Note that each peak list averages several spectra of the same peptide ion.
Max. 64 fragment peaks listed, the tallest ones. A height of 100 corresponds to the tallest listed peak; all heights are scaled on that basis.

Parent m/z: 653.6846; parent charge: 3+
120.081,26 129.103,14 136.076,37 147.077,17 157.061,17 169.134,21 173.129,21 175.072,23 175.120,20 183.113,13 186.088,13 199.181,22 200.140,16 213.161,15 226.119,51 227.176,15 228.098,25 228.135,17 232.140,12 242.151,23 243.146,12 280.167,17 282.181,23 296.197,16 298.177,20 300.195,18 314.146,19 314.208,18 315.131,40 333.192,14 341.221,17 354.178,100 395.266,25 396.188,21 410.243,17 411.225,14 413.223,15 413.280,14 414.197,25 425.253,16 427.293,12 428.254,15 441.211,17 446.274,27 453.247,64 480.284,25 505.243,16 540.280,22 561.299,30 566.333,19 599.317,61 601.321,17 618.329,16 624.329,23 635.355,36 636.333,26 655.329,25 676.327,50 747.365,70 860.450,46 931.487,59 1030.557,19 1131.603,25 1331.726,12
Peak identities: {"y1 +R": 175.120, "y2 +G": 232.140, "y3 +T": 333.192, "y4 +L": 446.274, "y5 +D": 561.299, "y6 +D": 676.327, "y7 +A": 747.365, "y8 +L": 860.450, "y9 +A": 931.487, "y10 +V": 1030.557, "y11 +T": 1131.603, "y13 +TV": 1331.726, "b2 +SS": 175.072, "b2-H2O": 157.061, "b3-H2O": 228.098, "b4-H2O": 315.131, "b5-H2O": 414.197, "a2": 147.077, "int. PVT-H2O": 280.167, "int. VTV-H2O": 282.181, "int. VPV": 296.197, "int. PVT": 298.177, "int. VTV": 300.195}
Candidate: SSASVPVTVTVALADDLTGR [99%]
PTMs: none | Theoretical neutral mass: 1958.0320 Da | Share of listed intensity explained: 39% | Cleavages seen: 13 of 19

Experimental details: Derived from Escherichia coli. The technique used to fragment the peptides was HCD.